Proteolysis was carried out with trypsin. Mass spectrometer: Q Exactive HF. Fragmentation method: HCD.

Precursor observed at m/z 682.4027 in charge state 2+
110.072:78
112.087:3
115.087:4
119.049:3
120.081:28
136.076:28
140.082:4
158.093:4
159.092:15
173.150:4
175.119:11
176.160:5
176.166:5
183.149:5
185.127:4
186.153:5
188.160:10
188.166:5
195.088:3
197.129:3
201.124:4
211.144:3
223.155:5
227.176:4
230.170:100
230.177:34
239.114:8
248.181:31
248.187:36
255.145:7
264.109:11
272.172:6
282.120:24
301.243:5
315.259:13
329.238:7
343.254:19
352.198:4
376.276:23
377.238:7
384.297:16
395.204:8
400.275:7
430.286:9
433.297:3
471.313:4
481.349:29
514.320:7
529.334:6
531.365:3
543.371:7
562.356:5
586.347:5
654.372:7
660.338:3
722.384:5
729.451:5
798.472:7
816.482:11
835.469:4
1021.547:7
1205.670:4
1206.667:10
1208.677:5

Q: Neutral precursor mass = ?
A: The value is 1362.791 Da, the product of (m/z − 1.00728) and 2.

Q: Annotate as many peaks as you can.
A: y1 (175.119); y2 (272.172); y8 (1021.547); b1 (343.254); b2 (430.286); b3 (543.371); b4 (729.451); b5 (816.482); y1-NH3 (158.093); y2-NH3 (255.145); b5-H2O (798.472); a1 (315.259); imm(R-NH3) (112.087); imm(Y) (136.076); imm(W) (159.092); cleaved tag (230.170)

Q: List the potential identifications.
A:
1) (+229.16)-ISLWSLYPR | confident, 99%

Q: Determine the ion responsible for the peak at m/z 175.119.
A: Ion y1 is the peak at m/z 175.119: the last residue (R), charge 1+.